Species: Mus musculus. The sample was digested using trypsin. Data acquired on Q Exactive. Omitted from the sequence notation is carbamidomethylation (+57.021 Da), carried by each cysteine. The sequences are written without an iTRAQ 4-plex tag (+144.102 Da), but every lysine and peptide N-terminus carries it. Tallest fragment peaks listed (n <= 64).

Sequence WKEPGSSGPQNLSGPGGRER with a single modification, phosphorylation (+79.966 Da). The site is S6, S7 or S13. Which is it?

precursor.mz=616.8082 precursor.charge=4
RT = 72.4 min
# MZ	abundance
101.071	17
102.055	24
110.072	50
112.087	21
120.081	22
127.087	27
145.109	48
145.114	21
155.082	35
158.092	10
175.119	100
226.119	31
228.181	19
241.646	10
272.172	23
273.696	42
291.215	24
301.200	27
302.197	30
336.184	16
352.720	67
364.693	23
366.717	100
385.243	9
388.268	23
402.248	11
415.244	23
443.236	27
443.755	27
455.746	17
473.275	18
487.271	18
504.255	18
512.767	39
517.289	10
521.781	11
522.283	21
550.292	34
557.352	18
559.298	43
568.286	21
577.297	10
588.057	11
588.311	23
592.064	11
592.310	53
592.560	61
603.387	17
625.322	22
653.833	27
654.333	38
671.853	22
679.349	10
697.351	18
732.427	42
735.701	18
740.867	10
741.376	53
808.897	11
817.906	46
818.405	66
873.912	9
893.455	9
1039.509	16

S13 carries the modification: WKEPGSSGPQNLS(+79.97)GPGGRER. Localization to S13 is in line with b8^2 at 559.298 and b10^2 at 671.853; localization to S7 is not. There is a fit between b6^2 at 487.271, b8^2 at 559.298 and b10^2 at 671.853 and S13, and none between b6^2 at 487.271, b8^2 at 559.298 and b10^2 at 671.853 and S6.

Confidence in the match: 99%
Fragment matches:
101.071	Q immonium
102.055	E immonium
112.087	R-17 immonium
127.087	internal-PG-28
145.109	cleaved tag
155.082	internal-PG
158.092	y1-17
175.119	y1
226.119	internal-PQ
302.197	b2^2
336.184	y6^2
364.693	y7^2
366.717	b3^2
402.248	internal-KE
415.244	b4^2
443.236	y3-17
443.755	b5^2
455.746	y9-98^2
487.271	b6^2
512.767	y10-98^2
517.289	y4
521.781	b7-18^2
550.292	b8-18^2
559.298	b8^2
592.310	prec-98^4
592.560	prec-98^4 iso1
603.387	b2
625.322	y12-98^2
653.833	y13-98^2
654.333	y6-17
671.853	b10^2
697.351	y14-98^2
732.427	b3
740.867	y15-98^2
817.906	y17-98^2
818.405	y17-98^2 iso1